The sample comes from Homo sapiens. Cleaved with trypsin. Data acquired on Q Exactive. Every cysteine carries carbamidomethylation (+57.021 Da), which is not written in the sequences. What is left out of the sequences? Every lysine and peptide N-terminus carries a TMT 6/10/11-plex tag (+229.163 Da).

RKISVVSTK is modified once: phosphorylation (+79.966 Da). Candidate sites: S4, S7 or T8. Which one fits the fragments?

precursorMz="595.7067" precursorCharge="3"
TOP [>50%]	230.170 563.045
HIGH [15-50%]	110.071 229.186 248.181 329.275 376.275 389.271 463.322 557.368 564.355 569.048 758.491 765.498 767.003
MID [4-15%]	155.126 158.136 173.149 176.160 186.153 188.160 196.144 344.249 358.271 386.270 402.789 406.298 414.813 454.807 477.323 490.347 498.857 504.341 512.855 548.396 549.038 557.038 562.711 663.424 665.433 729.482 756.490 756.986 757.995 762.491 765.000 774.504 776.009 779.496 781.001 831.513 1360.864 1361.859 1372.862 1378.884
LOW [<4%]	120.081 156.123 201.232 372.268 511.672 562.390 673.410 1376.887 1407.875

Site: S4. Peptide: RKIS(+79.97)VVSTK. Placement on S4 fits y3 at 564.355, y4 at 663.424 and y5 at 762.491; placement on S7 does not. It is S4, and not T8, that fits y2 at 477.323, y3 at 564.355 and y4 at 663.424.

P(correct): 99%
Fragment assignments: whole tag at 230.17 | b2^2 at 372.27 | y1 at 376.28 | b1 at 386.27 | b4-98^2 at 463.32 | y2 at 477.32 | b5-98^2 at 512.86 | b6-98^2 at 562.39 | p-98^3 at 563.05 | y3 at 564.36 | y4 at 663.42 | y5 at 762.49 | y6-98 at 831.51